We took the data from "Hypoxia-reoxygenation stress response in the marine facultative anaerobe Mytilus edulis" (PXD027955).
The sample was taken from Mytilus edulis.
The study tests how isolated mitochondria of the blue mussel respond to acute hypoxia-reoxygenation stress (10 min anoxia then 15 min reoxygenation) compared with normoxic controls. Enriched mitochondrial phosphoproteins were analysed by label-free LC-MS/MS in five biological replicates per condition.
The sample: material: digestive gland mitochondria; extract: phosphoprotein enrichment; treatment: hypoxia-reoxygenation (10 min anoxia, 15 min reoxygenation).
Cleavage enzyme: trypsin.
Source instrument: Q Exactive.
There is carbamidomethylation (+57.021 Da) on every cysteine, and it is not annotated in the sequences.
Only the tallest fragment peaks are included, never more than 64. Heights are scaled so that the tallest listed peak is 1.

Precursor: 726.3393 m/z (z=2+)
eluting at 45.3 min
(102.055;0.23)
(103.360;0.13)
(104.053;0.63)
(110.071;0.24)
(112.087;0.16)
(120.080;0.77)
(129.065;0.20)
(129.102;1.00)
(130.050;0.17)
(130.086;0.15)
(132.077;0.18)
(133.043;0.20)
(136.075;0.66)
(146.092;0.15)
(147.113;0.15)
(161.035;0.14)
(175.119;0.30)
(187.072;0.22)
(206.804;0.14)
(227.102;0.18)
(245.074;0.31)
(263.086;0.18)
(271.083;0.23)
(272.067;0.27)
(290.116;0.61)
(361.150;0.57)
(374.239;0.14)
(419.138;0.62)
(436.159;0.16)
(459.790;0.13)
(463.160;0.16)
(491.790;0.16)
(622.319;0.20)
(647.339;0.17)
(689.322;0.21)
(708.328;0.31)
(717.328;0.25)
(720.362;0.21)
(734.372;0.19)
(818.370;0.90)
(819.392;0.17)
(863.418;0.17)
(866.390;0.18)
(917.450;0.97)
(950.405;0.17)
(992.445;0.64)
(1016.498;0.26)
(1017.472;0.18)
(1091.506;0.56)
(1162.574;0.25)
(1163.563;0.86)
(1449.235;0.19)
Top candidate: SAMAVEESSGEINK (very high, 99%)
Modifications: none | Backbone bonds with an ion: 8 of 13 | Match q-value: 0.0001 | Source protein: Uncharacterized protein (MEDL_25637, A0A8S3RST5) | Precursor neutral mass: 1450.664 Da
Marked peaks:
y1 147.113
y3 374.239
y6 647.339
y7 734.372
y8 863.418
y9 992.445
y10 1091.506
y11 1162.574
b3 290.116
b4 361.150
y1-H2O 129.102
y1-NH3 130.086
p-H2O(2+) 717.328
immonium E 102.055
immonium M 104.053